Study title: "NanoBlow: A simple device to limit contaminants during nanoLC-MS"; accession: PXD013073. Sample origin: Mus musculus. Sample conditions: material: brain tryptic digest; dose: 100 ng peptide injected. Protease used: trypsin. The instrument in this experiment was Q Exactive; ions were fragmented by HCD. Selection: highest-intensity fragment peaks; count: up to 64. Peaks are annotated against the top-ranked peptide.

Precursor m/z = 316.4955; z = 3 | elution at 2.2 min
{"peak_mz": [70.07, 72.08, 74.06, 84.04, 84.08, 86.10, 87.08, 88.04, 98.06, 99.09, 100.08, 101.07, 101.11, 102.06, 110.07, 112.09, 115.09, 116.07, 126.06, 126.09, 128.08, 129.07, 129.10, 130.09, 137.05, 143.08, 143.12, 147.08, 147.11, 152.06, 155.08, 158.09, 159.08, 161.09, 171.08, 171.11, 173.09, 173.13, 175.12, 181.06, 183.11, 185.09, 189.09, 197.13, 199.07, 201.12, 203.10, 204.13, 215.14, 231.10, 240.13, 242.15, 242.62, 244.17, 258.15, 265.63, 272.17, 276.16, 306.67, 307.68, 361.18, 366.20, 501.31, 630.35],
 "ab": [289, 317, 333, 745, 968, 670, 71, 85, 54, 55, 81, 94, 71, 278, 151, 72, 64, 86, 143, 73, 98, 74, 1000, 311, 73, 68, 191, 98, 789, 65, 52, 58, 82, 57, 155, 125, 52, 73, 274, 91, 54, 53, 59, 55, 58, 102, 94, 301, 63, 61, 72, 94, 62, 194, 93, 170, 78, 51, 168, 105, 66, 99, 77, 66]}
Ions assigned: y1 147.11, y1^2+ 74.06, y2 276.16, y4 501.31, y5 630.35, y6^2+ 366.20, y1-H2O 129.10, y1-NH3 130.09, y2-H2O 258.15, y4-H2O^2+ 242.15, y5-H2O^2+ 306.67, b2-H2O 199.07, a1 102.06, a2 189.09, P immonium 70.07, E-H2O immonium 84.04, K-NH3 immonium 84.08, K immonium 101.11
Call: ESTEKPEK (60%); or ESTEEKPK (20%); or something unlisted (20%)
The fragments do not clearly separate these candidates.
Measured neutral mass: 946.465 Da